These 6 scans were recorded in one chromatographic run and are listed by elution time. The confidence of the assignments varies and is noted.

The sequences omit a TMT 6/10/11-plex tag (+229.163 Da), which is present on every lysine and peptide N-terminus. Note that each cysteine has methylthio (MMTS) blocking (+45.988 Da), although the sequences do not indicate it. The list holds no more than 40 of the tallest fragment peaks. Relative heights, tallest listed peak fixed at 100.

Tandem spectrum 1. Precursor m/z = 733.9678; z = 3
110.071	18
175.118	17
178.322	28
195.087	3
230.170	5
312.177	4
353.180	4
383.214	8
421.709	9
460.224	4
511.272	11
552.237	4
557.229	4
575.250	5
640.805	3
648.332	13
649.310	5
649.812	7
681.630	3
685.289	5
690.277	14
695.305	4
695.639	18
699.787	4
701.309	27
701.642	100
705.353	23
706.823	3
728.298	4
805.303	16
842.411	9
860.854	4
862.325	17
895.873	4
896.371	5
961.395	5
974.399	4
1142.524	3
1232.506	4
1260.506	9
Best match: DDDDDGVS(ph)TEHGHQAHR (more likely than not); else DDDDDGVST(ph)EHGHQAHR (less likely)
Observed mass: 2198.882 Da
Annotation (first sequence):
- precursor-H3PO4+++, 701.309
- y6+, 705.353
- imm(H), 110.071
- b6+, 862.325
- y1+, 175.118
- b5+, 805.303
- b4+, 690.277
- y5+, 648.332
- y4+, 511.272
- y7++, 421.709
- y7+, 842.411
- b10-H3PO4+, 1260.506
- y3+, 383.214
- y12-H3PO4++ isotope, 649.812
- b3+, 575.250
- b15-H3PO4++ isotope, 896.371
- b7+, 961.395
- tag ion, 230.170
- y12-H3PO4++, 649.310
- b2+, 460.224
- y6++, 353.180
- y2+, 312.177
- precursor-NH3+++, 728.298
- b15-H3PO4++, 895.873
- y13-H3PO4++, 706.823
- internal-HG, 195.087

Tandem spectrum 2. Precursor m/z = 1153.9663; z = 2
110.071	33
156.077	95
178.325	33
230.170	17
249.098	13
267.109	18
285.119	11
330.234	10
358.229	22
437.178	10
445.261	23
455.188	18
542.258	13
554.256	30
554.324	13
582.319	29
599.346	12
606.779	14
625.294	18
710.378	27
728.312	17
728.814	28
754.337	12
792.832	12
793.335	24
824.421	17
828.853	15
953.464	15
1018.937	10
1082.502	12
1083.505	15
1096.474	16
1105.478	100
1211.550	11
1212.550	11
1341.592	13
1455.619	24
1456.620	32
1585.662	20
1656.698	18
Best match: QSHQNEEEEDEAVS(ph)TEH (about even); else QSHQNEEEEDEAVST(ph)EH (about even)
Observed mass: 2305.918 Da
Annotation (first sequence):
- y1+, 156.077
- imm(H), 110.071
- b10+ isotope, 1456.620
- y5-H3PO4+, 554.256
- b3+, 582.319
- b10++ isotope, 728.814
- b4+, 710.378
- b10+, 1455.619
- b2+, 445.261
- b1+, 358.229
- y4-H3PO4+, 455.188
- y2-H2O+, 267.109
- y6-H3PO4+, 625.294
- b5+, 824.421
- b10++, 728.312
- tag ion, 230.170
- b6+, 953.464
- b7+ isotope, 1083.505
- a3+, 554.324
- b7+, 1082.502
- b11++, 792.832
- y7-H3PO4+, 754.337
- b8+ isotope, 1212.550
- b8+, 1211.550
- y2+, 285.119
- a1+, 330.234

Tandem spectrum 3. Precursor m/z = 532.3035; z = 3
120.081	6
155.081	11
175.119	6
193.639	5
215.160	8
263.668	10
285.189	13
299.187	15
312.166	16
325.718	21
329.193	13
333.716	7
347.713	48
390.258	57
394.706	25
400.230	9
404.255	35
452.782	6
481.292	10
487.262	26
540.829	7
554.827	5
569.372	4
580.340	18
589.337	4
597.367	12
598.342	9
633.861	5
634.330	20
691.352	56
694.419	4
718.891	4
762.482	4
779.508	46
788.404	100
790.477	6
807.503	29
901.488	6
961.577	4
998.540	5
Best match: RAS(-h2o)APLPGFSAPGR (highly likely)
Observed mass: 1593.889 Da
Annotation:
- y8+, 788.404
- y7+, 691.352
- b5++, 347.713
- a6+, 779.508
- b6++, 404.255
- b6+, 807.503
- y5+, 487.262
- y8++, 394.706
- y6+, 634.330
- b4-NH3+, 580.340
- y3-NH3+, 312.166
- b4++, 299.187
- y3+, 329.193
- b4+, 597.367
- internal-PG, 155.081
- b8++, 481.292
- b3++, 263.668
- y4+, 400.230
- b10++, 598.342
- b6-NH3+, 790.477
- y9+, 901.488
- y1+, 175.119
- imm(F), 120.081
- b7++, 452.782
- b11++, 633.861
- b1++, 193.639
- b9++, 554.827
- y10+, 998.540
- a4+, 569.372
- b10-H2O++, 589.337
- b8+, 961.577
- b5+, 694.419

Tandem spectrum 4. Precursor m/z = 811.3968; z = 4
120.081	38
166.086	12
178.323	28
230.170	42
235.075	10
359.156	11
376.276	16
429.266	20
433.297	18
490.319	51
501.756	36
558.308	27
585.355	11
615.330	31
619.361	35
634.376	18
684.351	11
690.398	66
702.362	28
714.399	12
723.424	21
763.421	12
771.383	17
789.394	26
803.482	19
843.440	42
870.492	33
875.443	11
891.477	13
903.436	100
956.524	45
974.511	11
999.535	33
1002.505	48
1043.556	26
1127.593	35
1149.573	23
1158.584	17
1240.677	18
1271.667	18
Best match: AGAEGSSNVFSM(ox)FDQTQIQEFKEAF (almost certain)
Observed mass: 3241.558 Da
Annotation:
- b8+, 903.436
- b9+, 1002.505
- tag ion, 230.170
- imm(F), 120.081
- y7+, 1127.593
- y6+, 999.535
- y5+, 870.492
- b5+, 615.330
- b6+, 702.362
- b4+, 558.308
- b7+, 789.394
- b10+, 1149.573
- y4+, 723.424
- b3+, 429.266
- internal-EFK, 634.376
- y8+, 1240.677
- b7-H2O+, 771.383
- y1+, 166.086
- internal-EFKE, 763.421
- a9+, 974.511
- b6-H2O+, 684.351
- a8+, 875.443
- internal-SM(ox), 235.075

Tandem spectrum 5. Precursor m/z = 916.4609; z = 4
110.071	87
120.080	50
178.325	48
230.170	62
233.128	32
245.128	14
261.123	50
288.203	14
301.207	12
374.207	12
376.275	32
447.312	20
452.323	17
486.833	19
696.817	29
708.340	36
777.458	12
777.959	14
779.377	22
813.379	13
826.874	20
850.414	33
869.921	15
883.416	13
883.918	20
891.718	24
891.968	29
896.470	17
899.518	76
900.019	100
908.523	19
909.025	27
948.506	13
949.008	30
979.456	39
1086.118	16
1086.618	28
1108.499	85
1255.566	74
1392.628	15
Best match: AYEDAAEEFHPYIPFFATFDS(ph)KVAK via the M+2 peak (almost certain)
Observed mass: 3661.814 Da (M+2 peak)
Annotation:
- y12-H3PO4++ isotope, 900.019
- imm(H), 110.071
- b8+, 1108.499
- y12-H3PO4++, 899.518
- b9+, 1255.566
- tag ion, 230.170
- imm(F), 120.080
- internal-PY, 261.123
- b7+, 979.456
- b4+, 708.340
- b6+, 850.414
- internal-PY-CO, 233.128
- y1+, 376.275
- y12++ isotope, 949.008
- b10++, 696.817
- y15-H3PO4++ isotope, 1086.618
- b5+, 779.377
- y2+, 447.312
- b13++ isotope, 883.918
- b12++, 826.874
- y5-H3PO4++, 486.833
- y4++, 452.323
- y15-H3PO4++, 1086.118
- b10+, 1392.628
- internal-PF, 245.128
- y10-H3PO4++ isotope, 777.959
- y12++, 948.506
- b13++, 883.416
- y10-H3PO4++, 777.458
- b1+, 301.207
- internal-PYI, 374.207

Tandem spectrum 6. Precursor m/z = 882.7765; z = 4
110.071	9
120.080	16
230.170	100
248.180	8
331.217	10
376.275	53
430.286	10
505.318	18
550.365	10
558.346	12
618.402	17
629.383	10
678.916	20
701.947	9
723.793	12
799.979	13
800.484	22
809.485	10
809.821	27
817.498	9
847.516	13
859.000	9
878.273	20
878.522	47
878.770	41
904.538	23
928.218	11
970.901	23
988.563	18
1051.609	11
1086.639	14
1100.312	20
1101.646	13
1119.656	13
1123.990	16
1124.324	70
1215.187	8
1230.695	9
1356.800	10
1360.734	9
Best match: TVQALKQEIEVLKEEIGNAQLEK via the M+1 peak (almost certain)
Observed mass: 3527.077 Da (M+1 peak)
Annotation:
- tag ion, 230.170
- y1+, 376.275
- precursor-NH3++++ isotope, 878.522
- precursor-NH3++++ 2nd isotope, 878.770
- b15+++ isotope, 809.821
- b10++ isotope, 800.484
- precursor-NH3++++, 878.273
- b8++, 678.916
- y7+, 988.563
- y2+, 505.318
- y3+, 618.402
- y8+, 1101.646
- b10++, 799.979
- b3+, 558.346
- b1+, 331.217
- b2+, 430.286
- b15+++, 809.485
- b4+, 629.383
- b6++, 550.365
- y5+, 817.498
- y11++, 859.000
- y9+, 1230.695

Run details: Taxonomy: Mus musculus. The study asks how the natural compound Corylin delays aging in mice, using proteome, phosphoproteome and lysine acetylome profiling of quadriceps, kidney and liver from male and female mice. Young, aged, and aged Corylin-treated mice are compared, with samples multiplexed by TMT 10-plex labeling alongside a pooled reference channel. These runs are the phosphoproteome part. Recorded for this sample: strain: C57BL/6J; material: quadriceps muscle; extract: TiO2 phosphopeptide enrichment (acetyl-lysine flow-through); sex: female; mixed groups: young, aged, aged + Corylin, pooled reference. Peptides were generated by digestion with trypsin. Recorded on Orbitrap Fusion Lumos.